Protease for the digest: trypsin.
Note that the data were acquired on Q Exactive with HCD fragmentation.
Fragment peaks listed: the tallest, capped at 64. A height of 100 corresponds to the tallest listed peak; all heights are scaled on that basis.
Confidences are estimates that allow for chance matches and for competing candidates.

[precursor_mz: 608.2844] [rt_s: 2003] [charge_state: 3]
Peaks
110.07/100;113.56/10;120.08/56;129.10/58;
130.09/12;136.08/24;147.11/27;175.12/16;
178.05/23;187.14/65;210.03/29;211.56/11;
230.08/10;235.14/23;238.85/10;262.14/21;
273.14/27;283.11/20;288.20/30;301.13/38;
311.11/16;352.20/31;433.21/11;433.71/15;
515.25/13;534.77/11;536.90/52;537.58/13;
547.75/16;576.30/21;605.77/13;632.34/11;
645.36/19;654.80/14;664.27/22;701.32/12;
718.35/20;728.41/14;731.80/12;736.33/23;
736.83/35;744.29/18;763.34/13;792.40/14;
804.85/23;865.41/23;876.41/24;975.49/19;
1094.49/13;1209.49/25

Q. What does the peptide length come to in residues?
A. Length: 16 residues.

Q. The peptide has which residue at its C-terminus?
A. K, that is, lysine.

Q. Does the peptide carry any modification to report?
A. No, none.

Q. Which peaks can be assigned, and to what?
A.
* 147.11 = y1
* 262.14 = y2
* 718.35 = y6
* 865.41 = y7
* 433.21 = y7++
* 1094.49 = y10
* 547.75 = y10++
* 654.80 = y12++
* 736.33 = y13++
* 804.85 = y14++
* 536.90 = y14+++
* 352.20 = b3
* 129.10 = y1-H2O
* 130.09 = y1-NH3
* 701.32 = y6-NH3
* 187.14 = a2
* 230.08 = internal DGG
* 273.14 = internal HY-CO
* 301.13 = internal HY
* 110.07 = immonium H
* 120.08 = immonium F
* 136.08 = immonium Y
* 736.83 = y13++ isotope

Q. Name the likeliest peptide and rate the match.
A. TIHYVDGGDFGNREDK (99%)